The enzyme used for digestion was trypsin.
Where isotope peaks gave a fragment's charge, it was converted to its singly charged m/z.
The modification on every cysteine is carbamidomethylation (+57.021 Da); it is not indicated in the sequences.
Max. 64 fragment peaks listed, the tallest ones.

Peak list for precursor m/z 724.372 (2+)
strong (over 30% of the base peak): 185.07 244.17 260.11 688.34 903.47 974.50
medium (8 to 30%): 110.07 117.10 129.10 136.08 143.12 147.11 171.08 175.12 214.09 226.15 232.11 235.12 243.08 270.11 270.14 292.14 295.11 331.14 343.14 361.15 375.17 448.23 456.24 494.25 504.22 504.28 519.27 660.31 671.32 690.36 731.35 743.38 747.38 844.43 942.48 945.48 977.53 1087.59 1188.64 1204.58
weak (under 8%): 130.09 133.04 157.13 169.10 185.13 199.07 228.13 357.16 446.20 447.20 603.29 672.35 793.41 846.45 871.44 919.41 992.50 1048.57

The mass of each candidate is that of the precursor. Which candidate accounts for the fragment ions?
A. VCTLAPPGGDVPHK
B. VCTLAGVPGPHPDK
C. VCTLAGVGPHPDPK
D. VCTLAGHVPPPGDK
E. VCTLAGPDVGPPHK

The answer is VCTLAGVGPHPDPK, option C. The b and y ions that match come to 7 for A, 9 for B, 14 for C, 8 for D and 8 for E.

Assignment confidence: very strong, 99%
Peak identities:
mz,ion
110.07,imm H
129.10,y1-H2O
130.09,y1-NH3
133.04,imm C(cam)
147.11,y1
157.13,int. LA-CO
185.13,int. LA
226.15,y2-H2O
228.13,int. AGV
232.11,a2
235.12,int. PH
244.17,y2
260.11,b2
292.14,int. GPH
343.14,b3-H2O
357.16,int. CTL-H2O
361.15,b3
375.17,int. CTL
447.20,int. PHPD
456.24,y4
672.35,y6-H2O
690.36,y6
747.38,y7
846.45,y8
903.47,y9
974.50,y10
992.50,b10
1087.59,y11
1188.64,y12
1204.58,b12